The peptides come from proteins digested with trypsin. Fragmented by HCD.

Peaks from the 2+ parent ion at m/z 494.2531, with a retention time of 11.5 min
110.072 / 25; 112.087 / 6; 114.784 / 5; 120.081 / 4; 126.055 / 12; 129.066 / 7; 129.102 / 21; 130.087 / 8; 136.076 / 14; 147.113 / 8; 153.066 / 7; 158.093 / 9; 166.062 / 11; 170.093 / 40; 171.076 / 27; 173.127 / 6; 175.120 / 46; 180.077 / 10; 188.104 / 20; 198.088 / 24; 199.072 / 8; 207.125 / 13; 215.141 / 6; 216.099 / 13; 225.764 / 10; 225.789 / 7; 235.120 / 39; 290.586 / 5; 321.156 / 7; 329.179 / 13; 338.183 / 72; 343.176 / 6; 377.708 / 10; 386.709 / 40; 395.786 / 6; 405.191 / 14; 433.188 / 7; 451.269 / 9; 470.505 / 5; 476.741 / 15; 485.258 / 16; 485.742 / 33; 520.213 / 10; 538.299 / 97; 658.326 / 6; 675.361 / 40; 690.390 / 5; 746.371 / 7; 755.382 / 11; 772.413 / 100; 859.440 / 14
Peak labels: 110.072: imm. H, 112.087: imm. R-NH3, 136.076: imm. Y, 158.093: y1-NH3, 175.120: y1, 188.104: a2, 198.088: b2-H2O, 199.072: b2-NH3, 207.125: int PH-CO, 216.099: b2, 235.120: int PH, 321.156: y2-NH3, 329.179: y5-H2O++, 338.183: y2, 377.708: y6-H2O++, 386.709: y6++, 433.188: b4-NH3, 451.269: y3, 485.742: p-NH3++, 520.213: b5-NH3, 538.299: y4, 675.361: y5, 755.382: y6-NH3, 772.413: y6, 859.440: y7
Peptide call: QSPHSLYR (99%)
Modifications: none | Formula: C43H66N14O13 | Error: -1.8 ppm | Intensity explained: 71% | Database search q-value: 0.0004 | Order taken from the database: none